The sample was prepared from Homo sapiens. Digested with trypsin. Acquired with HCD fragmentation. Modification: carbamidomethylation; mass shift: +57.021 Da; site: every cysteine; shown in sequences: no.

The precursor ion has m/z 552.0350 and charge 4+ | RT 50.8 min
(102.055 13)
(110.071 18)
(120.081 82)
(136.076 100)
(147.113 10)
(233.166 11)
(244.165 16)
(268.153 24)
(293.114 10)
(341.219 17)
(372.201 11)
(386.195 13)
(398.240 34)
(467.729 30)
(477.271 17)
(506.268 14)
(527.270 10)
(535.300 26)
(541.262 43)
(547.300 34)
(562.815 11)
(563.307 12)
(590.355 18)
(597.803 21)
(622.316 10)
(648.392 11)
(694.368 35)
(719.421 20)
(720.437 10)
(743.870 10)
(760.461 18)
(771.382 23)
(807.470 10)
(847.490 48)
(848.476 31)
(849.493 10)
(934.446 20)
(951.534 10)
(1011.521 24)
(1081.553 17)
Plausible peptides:
1) PM[Oxidation]VRDGVYFLYEALHGPPK: 99%
Formula: C103H153N25O27S
Calculated monoisotopic mass: 2204.1088 Da
Mass error: +0.9 ppm
Explained intensity: 64%
Bonds covered: 11 of 18
Protein match: Adenylosuccinate synthetase isozyme 2 (ADSS2, P30520)
Protein positions: 229-247
Species: Homo sapiens
Residues whose order the peaks leave open: P1-V7, Y11-E12
Peak identities:
136.076 → imm(Y)
120.081 → imm(F)
541.262 → b9++
398.240 → y4+
467.729 → b8++
535.300 → y5+
268.153 → y5++
1011.521 → y9+
771.382 → b7+
597.803 → b10++
719.421 → y7+
934.446 → b8+
110.071 → imm(H)
341.219 → y3+
244.165 → y2+
506.268 → y9++
386.195 → b7++
102.055 → imm(E)
562.815 → y10++
648.392 → y6+
147.113 → y1+
293.114 → internal YE